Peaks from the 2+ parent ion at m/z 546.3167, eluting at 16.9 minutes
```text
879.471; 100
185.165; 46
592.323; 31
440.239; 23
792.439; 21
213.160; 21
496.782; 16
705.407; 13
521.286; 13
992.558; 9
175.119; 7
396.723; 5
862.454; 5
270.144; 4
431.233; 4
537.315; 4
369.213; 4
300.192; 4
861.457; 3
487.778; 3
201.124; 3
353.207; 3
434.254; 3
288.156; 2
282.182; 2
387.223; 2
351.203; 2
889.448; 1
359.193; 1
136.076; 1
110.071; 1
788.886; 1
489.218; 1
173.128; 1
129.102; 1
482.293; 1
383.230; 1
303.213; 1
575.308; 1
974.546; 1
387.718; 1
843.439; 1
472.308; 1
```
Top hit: VLSSLASMKR (0.99)
PTMs: none; Elemental formula: C46H86N14O14S; Monoisotopic mass: 1090.6169 Da; Share of listed intensity explained: 94%; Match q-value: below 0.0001; Protein match: Large ribosomal subunit protein bL36 (rpmJ, B2ULH4); Location: 93-102; Taxon: Akkermansia muciniphila; Neutral mass: 1090.619 Da; Order taken from the database: none
Peak identities:
| m/z | ion |
|---|---|
| 173.128 | internal LS-CO |
| 175.119 | y1 |
| 185.165 | a2 |
| 201.124 | internal LS |
| 213.160 | b2 |
| 282.182 | b3-H2O |
| 288.156 | y5-NH3++ |
| 300.192 | b3 |
| 303.213 | y2 |
| 353.207 | y6++ |
| 359.193 | internal SSLA |
| 369.213 | b4-H2O |
| 387.223 | b4 |
| 387.718 | y7-H2O++ |
| 396.723 | y7++ |
| 431.233 | y8-H2O++ |
| 434.254 | y3 |
| 440.239 | y8++ |
| 482.293 | b5-H2O |
| 487.778 | y9-H2O++ |
| 496.782 | y9++ |
| 521.286 | y4 |
| 537.315 | precursor-H2O++ |
| 592.323 | y5 |
| 705.407 | y6 |
| 792.439 | y7 |
| 861.457 | y8-H2O |
| 879.471 | y8 |
| 974.546 | y9-H2O |
| 992.558 | y9 |

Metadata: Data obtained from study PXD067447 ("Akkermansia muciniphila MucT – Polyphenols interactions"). The sample derives from Akkermansia muciniphila ATCC BAA-835. Sample conditions: strain: MucT (ATCC BAA-835); material: cells; medium: basal medium; treatment: vehicle control; time: 21 h. Protein cleavage by trypsin. Run on Orbitrap Exploris 480, fragmented with HCD.